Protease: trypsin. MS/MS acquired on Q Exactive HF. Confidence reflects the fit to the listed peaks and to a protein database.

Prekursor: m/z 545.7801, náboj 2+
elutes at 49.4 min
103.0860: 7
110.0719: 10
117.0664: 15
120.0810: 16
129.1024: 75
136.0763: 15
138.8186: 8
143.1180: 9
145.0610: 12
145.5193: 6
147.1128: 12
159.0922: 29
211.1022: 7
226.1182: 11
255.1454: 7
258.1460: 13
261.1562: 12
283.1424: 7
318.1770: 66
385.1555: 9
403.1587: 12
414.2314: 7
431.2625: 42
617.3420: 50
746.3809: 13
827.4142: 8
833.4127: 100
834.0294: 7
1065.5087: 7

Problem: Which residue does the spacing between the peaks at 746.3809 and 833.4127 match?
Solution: The spacing comes out at 87.0318. That corresponds to serine (S), residue mass 87.0320.

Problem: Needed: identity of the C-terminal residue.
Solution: Lysine (K)

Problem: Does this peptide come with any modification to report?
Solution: Negative.

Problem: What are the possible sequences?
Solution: SGLSEWLGNK - 0.99

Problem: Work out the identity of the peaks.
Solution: a2 at 117.0664, y1-H2O at 129.1024, b2 at 145.0610, y1 at 147.1128, imm. W at 159.0922, b3 at 258.1460, y2 at 261.1562, y3 at 318.1770, internal-SEW at 403.1587, y4-NH3 at 414.2314, y4 at 431.2625, y5 at 617.3420, y6 at 746.3809, y7 at 833.4127

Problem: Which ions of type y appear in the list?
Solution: y1, y2, y3, y4, y5, y6 and y7.

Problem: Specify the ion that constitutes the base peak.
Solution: Assignment for m/z 833.4127: y7, i.e. the last 7 residues (SEWLGNK), charge 1+.